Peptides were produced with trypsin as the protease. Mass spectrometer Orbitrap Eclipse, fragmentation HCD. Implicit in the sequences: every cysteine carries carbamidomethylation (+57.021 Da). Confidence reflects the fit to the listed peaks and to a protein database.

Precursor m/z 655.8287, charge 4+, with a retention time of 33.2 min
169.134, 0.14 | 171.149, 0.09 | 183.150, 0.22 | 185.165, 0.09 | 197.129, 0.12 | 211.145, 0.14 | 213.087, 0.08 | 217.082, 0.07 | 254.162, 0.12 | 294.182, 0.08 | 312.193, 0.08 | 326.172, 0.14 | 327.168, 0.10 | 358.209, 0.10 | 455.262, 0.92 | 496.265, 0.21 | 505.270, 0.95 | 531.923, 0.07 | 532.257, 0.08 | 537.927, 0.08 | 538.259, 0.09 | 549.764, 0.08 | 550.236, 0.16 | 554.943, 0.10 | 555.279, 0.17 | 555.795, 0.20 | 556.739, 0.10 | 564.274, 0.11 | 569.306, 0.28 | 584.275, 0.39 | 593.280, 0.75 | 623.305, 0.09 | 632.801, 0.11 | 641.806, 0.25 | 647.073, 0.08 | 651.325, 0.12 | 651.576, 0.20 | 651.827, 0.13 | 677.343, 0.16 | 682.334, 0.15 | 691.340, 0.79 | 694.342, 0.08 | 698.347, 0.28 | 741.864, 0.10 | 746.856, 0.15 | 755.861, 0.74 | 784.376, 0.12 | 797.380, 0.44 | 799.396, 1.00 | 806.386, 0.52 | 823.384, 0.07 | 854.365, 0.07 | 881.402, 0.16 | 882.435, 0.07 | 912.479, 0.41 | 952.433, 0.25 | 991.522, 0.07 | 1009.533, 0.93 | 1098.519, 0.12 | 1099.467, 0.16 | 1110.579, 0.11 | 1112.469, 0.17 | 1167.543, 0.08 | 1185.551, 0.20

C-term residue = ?
Lysine (K).

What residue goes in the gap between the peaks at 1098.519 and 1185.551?
The gap equals 87.032 and corresponds to serine (S), which has a residue mass of 87.032.

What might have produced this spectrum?
- RPNKQEESESPVETPLTENPPNK (confidence 0.99)

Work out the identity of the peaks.
358.209,y3
455.262,y4
569.306,y5
698.347,y6
799.396,y7
912.479,y8
1009.533,y9
505.270,y9++
1110.579,y10
555.795,y10++
254.162,b2
1098.519,b9
549.764,b9++
1185.551,b10
593.280,b10++
641.806,b11++
691.340,b12++
755.861,b13++
806.386,b14++
537.927,b14+++
991.522,y9-H2O
496.265,y9-H2O++
1167.543,b10-H2O
584.275,b10-H2O++
632.801,b11-H2O++
682.334,b12-H2O++
746.856,b13-H2O++
797.380,b14-H2O++
651.325,precursor-H2O++++
651.576,precursor-NH3++++
169.134,PV-CO internal
183.150,PL-CO internal
197.129,PV internal
211.145,PL internal
217.082,ES internal
294.182,TPL-H2O internal
312.193,TPL internal
326.172,PVE internal
555.279,PLTEN internal
538.259,b14+++ 13C
651.827,precursor-NH3++++ 13C

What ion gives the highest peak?
m/z 799.396 is assigned as y7, that is, the last 7 residues (TENPPNK), charge 1+.